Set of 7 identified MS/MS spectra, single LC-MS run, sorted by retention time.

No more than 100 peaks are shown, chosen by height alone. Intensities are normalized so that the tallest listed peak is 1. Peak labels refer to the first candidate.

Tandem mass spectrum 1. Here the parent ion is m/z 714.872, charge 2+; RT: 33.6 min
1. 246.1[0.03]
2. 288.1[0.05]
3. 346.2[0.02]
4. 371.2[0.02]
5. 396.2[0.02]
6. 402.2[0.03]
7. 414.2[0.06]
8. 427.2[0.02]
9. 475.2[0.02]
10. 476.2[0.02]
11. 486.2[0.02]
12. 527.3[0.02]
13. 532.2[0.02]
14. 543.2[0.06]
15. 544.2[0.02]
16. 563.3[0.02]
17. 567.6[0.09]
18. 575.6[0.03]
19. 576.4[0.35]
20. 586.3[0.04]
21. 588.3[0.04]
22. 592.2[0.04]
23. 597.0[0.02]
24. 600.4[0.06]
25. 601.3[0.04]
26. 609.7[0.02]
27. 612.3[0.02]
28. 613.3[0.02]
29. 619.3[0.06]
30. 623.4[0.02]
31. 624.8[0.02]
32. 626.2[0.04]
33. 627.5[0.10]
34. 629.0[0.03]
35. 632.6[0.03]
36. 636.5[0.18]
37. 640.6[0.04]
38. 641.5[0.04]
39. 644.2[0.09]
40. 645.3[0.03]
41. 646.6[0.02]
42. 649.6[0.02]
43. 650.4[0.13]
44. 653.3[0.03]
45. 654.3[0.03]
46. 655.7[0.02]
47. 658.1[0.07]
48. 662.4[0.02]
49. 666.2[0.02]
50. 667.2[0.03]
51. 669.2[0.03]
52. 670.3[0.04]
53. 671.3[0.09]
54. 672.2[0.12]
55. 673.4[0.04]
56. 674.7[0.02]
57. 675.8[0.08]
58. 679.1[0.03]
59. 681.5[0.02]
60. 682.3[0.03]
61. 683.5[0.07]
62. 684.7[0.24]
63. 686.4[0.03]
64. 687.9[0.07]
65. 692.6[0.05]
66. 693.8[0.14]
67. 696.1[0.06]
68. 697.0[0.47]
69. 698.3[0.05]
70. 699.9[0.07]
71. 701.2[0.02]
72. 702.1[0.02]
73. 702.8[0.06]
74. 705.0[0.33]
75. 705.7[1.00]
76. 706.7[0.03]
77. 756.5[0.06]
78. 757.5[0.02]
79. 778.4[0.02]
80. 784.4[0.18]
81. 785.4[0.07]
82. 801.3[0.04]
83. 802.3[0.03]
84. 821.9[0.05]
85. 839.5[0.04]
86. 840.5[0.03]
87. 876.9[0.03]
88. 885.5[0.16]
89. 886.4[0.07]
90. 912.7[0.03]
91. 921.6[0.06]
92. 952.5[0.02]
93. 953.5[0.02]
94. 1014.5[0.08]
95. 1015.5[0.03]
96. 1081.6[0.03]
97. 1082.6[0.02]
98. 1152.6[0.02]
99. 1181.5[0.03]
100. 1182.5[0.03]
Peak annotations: 402.2 y3+, 588.3 y5+, 784.4 y7+, 885.5 y8+, 1014.5 y9+, 576.4 y10++, 414.2 b3+, 543.2 b4+, 644.2 b5+, 627.5 b11++, 567.6 y10-H2O++, 396.2 b3-H2O+, 626.2 b5-H2O+, 705.7 prec-H2O++, 544.2 b4+ 13C, 645.3 b5+ 13C, 785.4 y7+ 13C, 886.4 y8+ 13C, 1015.5 y9+ 13C
ID: IYHETPVADVQR at M+1
How sure: 99%
Backbone bonds with an ion: 7 of 11 | Stretches of unproven order: I1-Y2, P6-V7, A8-D9, V10-Q11

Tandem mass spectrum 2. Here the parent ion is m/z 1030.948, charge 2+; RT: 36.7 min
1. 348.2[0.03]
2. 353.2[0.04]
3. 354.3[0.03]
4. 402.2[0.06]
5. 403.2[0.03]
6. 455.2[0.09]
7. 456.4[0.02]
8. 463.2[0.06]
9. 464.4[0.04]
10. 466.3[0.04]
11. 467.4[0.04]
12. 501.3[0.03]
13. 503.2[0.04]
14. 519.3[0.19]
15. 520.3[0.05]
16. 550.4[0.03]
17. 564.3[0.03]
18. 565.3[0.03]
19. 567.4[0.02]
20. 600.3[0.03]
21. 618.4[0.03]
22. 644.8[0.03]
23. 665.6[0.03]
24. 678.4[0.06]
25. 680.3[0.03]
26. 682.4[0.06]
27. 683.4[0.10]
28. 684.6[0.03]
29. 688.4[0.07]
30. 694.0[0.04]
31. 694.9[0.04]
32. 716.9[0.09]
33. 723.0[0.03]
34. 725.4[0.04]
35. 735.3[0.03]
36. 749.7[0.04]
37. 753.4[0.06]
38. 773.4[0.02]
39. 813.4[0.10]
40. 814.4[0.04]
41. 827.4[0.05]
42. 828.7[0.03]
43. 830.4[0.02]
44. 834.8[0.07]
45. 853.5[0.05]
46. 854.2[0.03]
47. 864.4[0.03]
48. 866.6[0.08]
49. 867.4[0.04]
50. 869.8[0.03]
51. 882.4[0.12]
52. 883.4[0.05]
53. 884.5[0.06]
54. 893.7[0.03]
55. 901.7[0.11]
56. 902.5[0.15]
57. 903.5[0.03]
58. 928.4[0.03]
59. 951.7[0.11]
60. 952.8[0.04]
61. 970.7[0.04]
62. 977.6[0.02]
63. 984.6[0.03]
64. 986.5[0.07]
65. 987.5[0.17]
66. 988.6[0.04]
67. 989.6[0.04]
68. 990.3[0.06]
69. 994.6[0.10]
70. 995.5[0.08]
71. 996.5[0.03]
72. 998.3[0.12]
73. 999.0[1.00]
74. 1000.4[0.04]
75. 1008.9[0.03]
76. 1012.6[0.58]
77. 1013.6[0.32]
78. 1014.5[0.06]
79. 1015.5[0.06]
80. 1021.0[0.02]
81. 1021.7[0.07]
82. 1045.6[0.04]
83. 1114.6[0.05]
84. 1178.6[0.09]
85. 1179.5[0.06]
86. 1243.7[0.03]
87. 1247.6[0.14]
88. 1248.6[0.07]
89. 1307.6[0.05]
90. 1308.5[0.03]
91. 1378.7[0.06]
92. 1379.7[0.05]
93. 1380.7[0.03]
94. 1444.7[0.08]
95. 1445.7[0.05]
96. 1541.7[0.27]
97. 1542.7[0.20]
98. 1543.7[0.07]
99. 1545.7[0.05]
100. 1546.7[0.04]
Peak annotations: 519.3 y5+, 682.4 y6+, 813.4 y7+, 928.4 y8+, 1015.5 y9+, 1178.6 y10+, 1307.6 y11+, 1444.7 y12+, 1545.7 y13+, 951.7 y17++, 753.4 b8+, 882.4 b9+, 1045.6 b10+, 1247.6 b12+, 1378.7 b13+, 1541.7 b14+, 348.2 y3-NH3+, 501.3 y5-H2O+, 735.3 b8-H2O+, 864.4 b9-H2O+, 1114.6 b11-H2O+, 725.4 a8+, 520.3 y5+ 13C, 814.4 y7+ 13C, 883.4 b9+ 13C, 1179.5 y10+ 13C, 1248.6 b12+ 13C, 1308.5 y11+ 13C, 1379.7 b13+ 13C, 1445.7 y12+ 13C, 1542.7 b14+ 13C, 1546.7 y13+ 13C
ID: SAVAGETHEYSDMYPGM[+15.9949]AK at M+1
How sure: 90%
Lower-ranked matches: SAVAGETHEYSDMYP[+15.9949]GMAK at M+1 (prob. 5%)
Positional isomers that this scan does not fully resolve.
Backbone bonds with an ion: 10 of 18 | Stretches of unproven order: S1-A2, V3-E6, P15-K19

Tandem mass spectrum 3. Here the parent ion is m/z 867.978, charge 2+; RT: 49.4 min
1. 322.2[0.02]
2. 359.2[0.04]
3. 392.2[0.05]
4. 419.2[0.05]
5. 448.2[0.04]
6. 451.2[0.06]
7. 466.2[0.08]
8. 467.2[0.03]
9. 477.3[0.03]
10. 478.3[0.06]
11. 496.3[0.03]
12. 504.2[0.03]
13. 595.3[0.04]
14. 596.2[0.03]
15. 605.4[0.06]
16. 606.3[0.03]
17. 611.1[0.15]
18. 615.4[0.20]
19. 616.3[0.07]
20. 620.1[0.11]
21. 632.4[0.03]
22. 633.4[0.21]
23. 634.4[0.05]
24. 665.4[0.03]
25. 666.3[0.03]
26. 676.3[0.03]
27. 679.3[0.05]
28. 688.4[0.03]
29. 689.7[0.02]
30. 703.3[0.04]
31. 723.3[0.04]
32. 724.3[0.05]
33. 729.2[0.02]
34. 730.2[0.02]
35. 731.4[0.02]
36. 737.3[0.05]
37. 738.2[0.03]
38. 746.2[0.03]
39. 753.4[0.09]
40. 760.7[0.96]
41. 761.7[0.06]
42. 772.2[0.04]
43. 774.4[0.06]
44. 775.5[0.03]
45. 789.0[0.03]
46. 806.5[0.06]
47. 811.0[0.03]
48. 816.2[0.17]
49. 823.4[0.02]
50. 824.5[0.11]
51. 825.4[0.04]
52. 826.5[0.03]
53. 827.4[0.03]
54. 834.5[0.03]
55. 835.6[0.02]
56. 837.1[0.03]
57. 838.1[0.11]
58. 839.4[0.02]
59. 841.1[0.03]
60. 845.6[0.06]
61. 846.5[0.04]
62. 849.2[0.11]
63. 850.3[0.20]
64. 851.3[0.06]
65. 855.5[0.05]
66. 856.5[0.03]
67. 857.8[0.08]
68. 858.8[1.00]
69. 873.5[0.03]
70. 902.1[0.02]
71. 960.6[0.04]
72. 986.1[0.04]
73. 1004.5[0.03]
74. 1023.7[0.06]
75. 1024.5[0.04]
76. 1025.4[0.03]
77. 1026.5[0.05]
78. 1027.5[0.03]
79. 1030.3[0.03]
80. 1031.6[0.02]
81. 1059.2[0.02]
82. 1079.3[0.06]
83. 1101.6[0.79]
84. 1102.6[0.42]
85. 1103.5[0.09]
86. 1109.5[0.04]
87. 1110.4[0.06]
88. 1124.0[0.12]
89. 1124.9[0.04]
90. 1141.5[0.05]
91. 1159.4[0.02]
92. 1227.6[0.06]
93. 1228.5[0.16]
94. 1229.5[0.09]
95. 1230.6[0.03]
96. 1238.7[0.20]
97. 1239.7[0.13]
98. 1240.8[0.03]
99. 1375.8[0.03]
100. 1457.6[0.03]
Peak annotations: 359.2 y3+, 632.4 y6+, 703.3 y7+, 774.4 y8+, 873.5 y9+, 1004.5 y10+, 1101.6 y11+, 1238.7 y12+, 620.1 y12++, 760.7 y15++, 496.3 b5+, 633.4 b6+, 960.6 b9+, 1031.6 b10+, 1375.8 b14+, 855.5 y9-H2O+, 611.1 y12-H2O++, 478.3 b5-H2O+, 615.4 b6-H2O+, 605.4 a6+, 858.8 prec-H2O++, 634.4 b6+ 13C, 775.5 y8+ 13C, 1239.7 y12+ 13C
ID: LTPALHPMVAATGDALR at M+1
How sure: 99%
Backbone bonds with an ion: 9 of 16 | Stretches of unproven order: L1-T2, P3-L5, T12-D14, A15-R17

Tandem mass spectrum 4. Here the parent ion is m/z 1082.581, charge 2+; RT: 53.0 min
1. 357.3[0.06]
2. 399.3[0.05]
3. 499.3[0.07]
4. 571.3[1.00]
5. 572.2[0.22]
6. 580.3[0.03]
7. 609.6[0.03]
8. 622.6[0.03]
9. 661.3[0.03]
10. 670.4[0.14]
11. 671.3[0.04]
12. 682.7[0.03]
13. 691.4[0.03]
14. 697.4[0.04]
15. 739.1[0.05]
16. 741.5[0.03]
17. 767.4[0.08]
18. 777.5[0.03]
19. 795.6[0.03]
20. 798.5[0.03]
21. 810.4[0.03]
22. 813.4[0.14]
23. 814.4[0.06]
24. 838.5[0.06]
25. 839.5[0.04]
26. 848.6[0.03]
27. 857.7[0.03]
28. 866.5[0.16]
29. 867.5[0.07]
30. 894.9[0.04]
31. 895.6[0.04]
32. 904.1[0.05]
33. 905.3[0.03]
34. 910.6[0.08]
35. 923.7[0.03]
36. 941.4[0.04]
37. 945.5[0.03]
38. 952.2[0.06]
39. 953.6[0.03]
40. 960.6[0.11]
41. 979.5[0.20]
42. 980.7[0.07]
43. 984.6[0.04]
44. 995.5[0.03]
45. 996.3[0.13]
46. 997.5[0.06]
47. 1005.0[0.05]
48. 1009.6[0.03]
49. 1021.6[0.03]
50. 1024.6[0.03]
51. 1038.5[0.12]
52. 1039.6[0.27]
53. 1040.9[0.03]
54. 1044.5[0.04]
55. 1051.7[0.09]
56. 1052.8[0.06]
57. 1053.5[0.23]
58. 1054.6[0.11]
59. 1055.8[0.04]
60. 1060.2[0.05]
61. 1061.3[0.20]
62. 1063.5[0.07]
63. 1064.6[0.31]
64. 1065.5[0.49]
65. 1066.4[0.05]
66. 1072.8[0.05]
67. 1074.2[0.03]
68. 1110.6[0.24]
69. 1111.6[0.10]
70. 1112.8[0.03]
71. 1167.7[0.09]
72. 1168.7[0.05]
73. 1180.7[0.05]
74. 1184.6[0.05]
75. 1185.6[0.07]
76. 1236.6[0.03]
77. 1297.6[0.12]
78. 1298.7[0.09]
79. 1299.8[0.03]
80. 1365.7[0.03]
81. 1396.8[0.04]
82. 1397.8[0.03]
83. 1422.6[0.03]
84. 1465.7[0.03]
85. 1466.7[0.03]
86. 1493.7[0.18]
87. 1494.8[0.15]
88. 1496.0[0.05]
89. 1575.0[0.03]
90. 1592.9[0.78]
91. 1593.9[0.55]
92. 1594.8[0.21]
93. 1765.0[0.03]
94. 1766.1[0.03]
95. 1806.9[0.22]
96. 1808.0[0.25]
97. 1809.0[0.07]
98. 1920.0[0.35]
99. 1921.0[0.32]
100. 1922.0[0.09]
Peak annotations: 357.3 y3+, 670.4 y6+, 741.5 y7+, 798.5 y8+, 1053.5 y11+, 1184.6 y12+, 1297.6 y13+, 1396.8 y14+, 1592.9 y16+, 1765.0 y18+, 399.3 b3+, 571.3 b5+, 767.4 b7+, 866.5 b8+, 979.5 b9+, 1110.6 b10+, 1167.7 b11+, 1365.7 b13+, 1422.6 b14+, 1493.7 b15+, 1806.9 b18+, 1920.0 b19+, 960.6 b19++, 848.6 b8-H2O+, 838.5 a8+, 1236.6 a12+, 1465.7 a15+, 572.2 b5+ 13C, 671.3 y6+ 13C, 867.5 b8+ 13C, 980.7 b9+ 13C, 1054.6 y11+ 13C, 1111.6 b10+ 13C, 1168.7 b11+ 13C, 1298.7 y13+ 13C, 1397.8 y14+ 13C, 1494.8 b15+ 13C, 1593.9 y16+ 13C, 1766.1 y18+ 13C, 1808.0 b18+ 13C, 1921.0 b19+ 13C
ID: LREGDPVVLMGPTGAPTDIPK at M+1
How sure: 99%
Backbone bonds with an ion: 12 of 20 | Stretches of unproven order: L1-E3, G4-D5, P6-V7, P12-T13, P16-D18, P20-K21

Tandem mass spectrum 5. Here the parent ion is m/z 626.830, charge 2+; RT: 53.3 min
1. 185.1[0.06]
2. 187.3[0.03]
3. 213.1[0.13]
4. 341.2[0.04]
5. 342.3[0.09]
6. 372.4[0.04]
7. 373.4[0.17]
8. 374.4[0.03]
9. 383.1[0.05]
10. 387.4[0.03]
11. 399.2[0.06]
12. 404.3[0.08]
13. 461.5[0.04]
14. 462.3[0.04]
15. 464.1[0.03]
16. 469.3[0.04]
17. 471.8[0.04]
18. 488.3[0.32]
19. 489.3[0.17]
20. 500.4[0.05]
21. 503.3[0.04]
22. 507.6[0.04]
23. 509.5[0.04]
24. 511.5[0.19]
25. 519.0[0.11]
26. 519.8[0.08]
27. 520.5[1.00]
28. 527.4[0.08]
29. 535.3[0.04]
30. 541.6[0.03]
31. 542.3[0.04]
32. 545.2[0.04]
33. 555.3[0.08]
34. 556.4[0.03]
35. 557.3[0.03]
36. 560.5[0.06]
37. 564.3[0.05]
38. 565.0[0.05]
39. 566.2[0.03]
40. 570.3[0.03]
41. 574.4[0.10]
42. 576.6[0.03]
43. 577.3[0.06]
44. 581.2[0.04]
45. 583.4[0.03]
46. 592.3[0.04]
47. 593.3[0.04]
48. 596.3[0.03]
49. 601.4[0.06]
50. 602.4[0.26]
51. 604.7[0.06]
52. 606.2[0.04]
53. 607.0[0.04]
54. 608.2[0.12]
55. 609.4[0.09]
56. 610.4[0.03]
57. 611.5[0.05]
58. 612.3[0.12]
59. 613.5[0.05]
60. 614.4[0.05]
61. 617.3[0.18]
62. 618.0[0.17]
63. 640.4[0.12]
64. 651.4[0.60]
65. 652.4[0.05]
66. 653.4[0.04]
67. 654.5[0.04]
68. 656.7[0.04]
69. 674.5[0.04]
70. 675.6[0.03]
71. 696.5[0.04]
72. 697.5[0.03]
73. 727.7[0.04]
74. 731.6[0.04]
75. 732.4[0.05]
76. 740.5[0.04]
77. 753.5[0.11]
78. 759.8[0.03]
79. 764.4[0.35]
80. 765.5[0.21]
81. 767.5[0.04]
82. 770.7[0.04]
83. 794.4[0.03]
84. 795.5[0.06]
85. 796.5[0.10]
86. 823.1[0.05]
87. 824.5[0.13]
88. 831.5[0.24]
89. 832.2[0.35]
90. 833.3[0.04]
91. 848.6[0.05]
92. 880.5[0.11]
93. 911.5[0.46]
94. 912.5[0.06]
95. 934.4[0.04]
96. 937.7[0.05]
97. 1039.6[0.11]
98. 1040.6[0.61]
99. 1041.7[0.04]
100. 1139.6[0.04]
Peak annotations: 373.4 y3+, 488.3 y4+, 651.4 y5+, 764.4 y6+, 911.5 y7+, 1040.6 y8+, 1139.6 y9+, 213.1 b2+, 342.3 b3+, 489.3 b4+, 602.4 b5+, 765.5 b6+, 880.5 b7+, 574.4 a5+, 618.0 prec-H2O++, 374.4 y3+ 13C, 652.4 y5+ 13C, 912.5 y7+ 13C, 1041.7 y8+ 13C
ID: LVQ[+0.9840]FIYDPEK
How sure: 99%
Backbone bonds with an ion: 7 of 9 | Stretches of unproven order: P8-K10

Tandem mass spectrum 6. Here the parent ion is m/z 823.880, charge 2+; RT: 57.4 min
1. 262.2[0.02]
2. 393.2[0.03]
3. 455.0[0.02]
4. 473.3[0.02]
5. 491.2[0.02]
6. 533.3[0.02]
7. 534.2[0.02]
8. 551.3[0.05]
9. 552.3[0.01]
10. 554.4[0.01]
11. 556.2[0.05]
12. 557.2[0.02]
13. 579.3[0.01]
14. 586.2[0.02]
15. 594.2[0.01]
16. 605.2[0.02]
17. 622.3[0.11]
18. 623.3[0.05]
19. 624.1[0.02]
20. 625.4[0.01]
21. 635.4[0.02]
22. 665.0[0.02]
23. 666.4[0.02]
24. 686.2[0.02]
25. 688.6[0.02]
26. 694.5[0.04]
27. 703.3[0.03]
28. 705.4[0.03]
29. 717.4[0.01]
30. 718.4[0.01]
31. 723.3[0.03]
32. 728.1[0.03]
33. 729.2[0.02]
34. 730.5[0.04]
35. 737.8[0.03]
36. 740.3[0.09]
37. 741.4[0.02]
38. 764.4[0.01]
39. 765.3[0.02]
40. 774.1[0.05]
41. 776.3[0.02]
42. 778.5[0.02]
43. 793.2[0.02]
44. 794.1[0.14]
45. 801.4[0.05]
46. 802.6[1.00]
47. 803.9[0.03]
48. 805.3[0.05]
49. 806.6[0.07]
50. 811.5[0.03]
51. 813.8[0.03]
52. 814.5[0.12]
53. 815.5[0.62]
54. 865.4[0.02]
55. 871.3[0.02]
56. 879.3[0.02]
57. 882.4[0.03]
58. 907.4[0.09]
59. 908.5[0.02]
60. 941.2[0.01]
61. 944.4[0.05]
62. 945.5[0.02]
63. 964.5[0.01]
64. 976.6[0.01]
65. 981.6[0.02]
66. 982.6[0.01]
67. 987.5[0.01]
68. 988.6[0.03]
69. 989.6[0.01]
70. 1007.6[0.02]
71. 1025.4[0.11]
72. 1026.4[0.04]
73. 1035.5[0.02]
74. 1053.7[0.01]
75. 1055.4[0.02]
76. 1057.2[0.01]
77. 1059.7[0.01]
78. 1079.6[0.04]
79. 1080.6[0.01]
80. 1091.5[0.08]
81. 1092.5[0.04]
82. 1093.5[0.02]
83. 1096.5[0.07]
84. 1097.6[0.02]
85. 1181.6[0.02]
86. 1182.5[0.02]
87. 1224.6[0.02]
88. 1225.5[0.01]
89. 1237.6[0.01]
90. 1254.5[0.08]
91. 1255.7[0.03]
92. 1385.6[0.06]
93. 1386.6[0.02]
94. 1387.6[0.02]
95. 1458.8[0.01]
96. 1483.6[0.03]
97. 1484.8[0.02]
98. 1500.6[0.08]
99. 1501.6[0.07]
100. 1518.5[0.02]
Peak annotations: 393.2 y3+, 556.2 y4+, 703.3 y5+, 871.3 y7+, 1025.4 y9+, 1181.6 y10+, 730.5 y12++, 622.3 b5+, 776.3 b7+, 944.4 b9+, 1091.5 b10+, 1254.5 b11+, 1385.6 b12+, 1500.6 b13+, 686.2 y5-NH3+, 1483.6 b13-NH3+, 814.5 prec-H2O++, 557.2 y4+ 13C, 623.3 b5+ 13C, 945.5 b9+ 13C, 1026.4 y9+ 13C, 1092.5 b10+ 13C, 1182.5 y10+ 13C, 1255.7 b11+ 13C, 1386.6 b12+ 13C, 1501.6 b13+ 13C
ID: [+43.0058]-GSMFRPGPAFYMDK
How sure: 85%
Backbone bonds with an ion: 9 of 13 | Stretches of unproven order: G1-S2, M3-F4, P6-G7, P8-A9

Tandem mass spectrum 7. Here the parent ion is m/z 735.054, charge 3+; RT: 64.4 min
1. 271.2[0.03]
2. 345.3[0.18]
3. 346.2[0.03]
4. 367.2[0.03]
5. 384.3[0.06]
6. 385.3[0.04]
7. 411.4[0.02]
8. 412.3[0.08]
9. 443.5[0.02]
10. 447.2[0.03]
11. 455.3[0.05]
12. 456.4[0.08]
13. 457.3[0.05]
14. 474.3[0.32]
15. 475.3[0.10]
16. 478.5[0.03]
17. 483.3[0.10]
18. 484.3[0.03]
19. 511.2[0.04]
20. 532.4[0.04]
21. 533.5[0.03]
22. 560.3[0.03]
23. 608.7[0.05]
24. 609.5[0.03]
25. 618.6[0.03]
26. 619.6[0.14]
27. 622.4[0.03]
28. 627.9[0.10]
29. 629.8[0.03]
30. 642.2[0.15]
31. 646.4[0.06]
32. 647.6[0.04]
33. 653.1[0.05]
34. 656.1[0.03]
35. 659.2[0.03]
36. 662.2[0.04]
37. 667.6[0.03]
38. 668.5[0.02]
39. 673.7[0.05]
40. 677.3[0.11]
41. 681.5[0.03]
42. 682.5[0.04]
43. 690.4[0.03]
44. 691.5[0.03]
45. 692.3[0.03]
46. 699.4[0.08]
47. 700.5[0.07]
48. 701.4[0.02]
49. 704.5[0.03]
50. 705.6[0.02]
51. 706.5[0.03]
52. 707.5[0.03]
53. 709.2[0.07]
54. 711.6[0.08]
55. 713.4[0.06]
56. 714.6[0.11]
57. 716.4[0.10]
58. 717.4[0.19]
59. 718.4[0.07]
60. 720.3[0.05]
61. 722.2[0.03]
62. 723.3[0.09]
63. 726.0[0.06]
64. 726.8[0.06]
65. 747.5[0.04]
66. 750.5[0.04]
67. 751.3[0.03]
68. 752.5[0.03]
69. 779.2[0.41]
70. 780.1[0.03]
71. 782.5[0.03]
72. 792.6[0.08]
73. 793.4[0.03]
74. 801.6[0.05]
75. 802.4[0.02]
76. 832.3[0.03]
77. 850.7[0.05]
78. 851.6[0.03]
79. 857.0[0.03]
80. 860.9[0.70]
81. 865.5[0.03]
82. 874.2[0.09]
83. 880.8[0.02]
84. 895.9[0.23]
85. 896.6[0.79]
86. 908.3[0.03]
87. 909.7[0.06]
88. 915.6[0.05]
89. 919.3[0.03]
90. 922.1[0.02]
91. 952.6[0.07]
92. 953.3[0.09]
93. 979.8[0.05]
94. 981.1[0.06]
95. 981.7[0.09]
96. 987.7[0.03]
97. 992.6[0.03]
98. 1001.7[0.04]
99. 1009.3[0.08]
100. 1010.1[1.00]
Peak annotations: 456.4 y4+, 619.6 y5+, 690.4 y6+, 747.5 y7+, 677.3 y12++, 779.2 y14++, 860.9 y15++, 895.9 y16++, 412.3 b5+, 483.3 b6+, 646.4 b7+, 874.2 b17++, 484.3 b6+ 13C
ID: ALGGLAYGFHPLEEGAYAPLR at M+1
How sure: 99%
Backbone bonds with an ion: 8 of 20 | Stretches of unproven order: A1-L5, G8-F9, H10-E14, A18-R21

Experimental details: This one is from Acidithiobacillus caldus. Reference proteome of the acidophilic sulfur-oxidising bacterium Acidithiobacillus caldus grown axenically in continuous culture, part of a biomining project studying planktonic and biofilm cells of single and mixed acidophile cultures on chalcopyrite. The sample: strain: DSM 8584; genome: GCF_000175575.2; setting: axenic continuous culture, 38 °C; medium: Mackintosh basal salt medium with 5 mM potassium tetrathionate, pH 2.0. Proteolysis was carried out with trypsin. Fragmentation by CID; spectra measured on LTQ Orbitrap Elite. Fragment masses are of low resolution, good to about 0.5 m/z.